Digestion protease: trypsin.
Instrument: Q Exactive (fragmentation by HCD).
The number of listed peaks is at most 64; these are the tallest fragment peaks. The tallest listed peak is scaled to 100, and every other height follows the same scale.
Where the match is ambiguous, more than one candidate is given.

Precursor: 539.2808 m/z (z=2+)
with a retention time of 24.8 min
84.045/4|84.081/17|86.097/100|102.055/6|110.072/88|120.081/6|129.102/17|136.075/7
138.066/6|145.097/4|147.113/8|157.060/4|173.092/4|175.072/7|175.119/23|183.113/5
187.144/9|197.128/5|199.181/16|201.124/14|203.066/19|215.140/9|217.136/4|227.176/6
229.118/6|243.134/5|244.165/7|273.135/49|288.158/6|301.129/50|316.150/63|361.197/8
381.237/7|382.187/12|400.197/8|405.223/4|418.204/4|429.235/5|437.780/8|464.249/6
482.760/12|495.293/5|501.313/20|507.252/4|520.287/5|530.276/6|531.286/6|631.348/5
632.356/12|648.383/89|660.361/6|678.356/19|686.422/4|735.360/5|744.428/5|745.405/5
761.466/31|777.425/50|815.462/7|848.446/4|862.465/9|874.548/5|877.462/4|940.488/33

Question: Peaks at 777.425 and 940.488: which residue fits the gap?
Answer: The residue matching the gap of 163.063 is tyrosine (Y), residue mass 163.063.

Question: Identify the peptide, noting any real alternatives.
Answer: HYVFLQDR, 90%

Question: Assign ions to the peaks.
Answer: 175.119 y1, 418.204 y3, 531.286 y4, 678.356 y5, 777.425 y6, 940.488 y7, 301.129 b2, 400.197 b3, 382.187 b3-H2O, 273.135 a2, 530.276 precursor-H2O^2, 84.045 immonium Q-NH3, 86.097 immonium L/I, 110.072 immonium H, 120.081 immonium F, 136.075 immonium Y